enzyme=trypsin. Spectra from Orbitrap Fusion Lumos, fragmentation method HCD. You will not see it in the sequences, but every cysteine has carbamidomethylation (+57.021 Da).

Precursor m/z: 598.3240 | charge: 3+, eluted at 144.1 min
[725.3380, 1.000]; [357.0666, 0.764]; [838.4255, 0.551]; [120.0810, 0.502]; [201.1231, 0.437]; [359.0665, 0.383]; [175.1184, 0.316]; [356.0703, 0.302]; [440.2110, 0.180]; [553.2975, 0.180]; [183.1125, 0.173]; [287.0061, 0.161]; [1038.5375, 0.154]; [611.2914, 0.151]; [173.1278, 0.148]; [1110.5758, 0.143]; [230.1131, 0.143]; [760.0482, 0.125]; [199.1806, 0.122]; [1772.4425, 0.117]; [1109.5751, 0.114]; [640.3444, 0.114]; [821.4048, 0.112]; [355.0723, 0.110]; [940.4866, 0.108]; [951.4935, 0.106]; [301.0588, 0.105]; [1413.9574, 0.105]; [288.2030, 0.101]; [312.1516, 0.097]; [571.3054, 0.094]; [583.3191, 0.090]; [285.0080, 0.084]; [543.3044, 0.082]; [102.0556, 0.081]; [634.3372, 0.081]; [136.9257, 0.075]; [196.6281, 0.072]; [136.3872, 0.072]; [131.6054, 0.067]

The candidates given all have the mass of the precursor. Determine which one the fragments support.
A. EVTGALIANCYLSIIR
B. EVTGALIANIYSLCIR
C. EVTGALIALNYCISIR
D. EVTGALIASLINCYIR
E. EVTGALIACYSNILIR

D, which is EVTGALIASLINCYIR.

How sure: confident, 99%
Assigned peaks: 175.1184 y1, 288.2030 y2, 611.2914 y4, 725.3380 y5, 838.4255 y6, 951.4935 y7, 1038.5375 y8, 1109.5751 y9, 571.3054 b6, 821.4048 y6-NH3, 312.1516 b3-H2O, 440.2110 b5-H2O, 553.2975 b6-H2O, 102.0556 a1, 201.1231 a2, 230.1131 TGA internal, 1110.5758 y9+i